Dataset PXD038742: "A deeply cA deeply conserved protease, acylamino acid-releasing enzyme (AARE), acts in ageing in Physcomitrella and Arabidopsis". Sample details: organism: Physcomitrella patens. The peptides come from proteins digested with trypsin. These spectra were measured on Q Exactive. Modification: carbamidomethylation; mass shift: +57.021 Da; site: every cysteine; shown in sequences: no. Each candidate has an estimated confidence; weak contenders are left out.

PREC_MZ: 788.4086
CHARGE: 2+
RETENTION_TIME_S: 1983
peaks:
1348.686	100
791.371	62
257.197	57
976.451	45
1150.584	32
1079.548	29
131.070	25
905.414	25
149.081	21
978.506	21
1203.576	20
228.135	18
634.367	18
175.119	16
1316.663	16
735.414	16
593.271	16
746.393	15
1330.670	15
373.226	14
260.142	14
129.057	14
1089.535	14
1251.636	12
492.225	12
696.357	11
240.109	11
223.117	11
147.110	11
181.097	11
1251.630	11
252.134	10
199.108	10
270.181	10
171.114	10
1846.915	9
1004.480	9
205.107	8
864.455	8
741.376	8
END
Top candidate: MKLNIANPTTGCQK, very likely, 90%
Modified residues: only the fixed ones
Theoretical neutral mass: 1574.7909 Da
Error: +7.5 ppm
Share of listed intensity explained: 30%
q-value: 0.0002
Order not shown by the fragments: M1-K2, P8-T9, G11-K14
Identified fragments: 791.371 is y7; 976.451 is y9; 905.414 is y8; 1203.576 is y11; 1316.663 is y12; 593.271 is y5; 373.226 is b3; 260.142 is b2; 1089.535 is y10; 492.225 is y4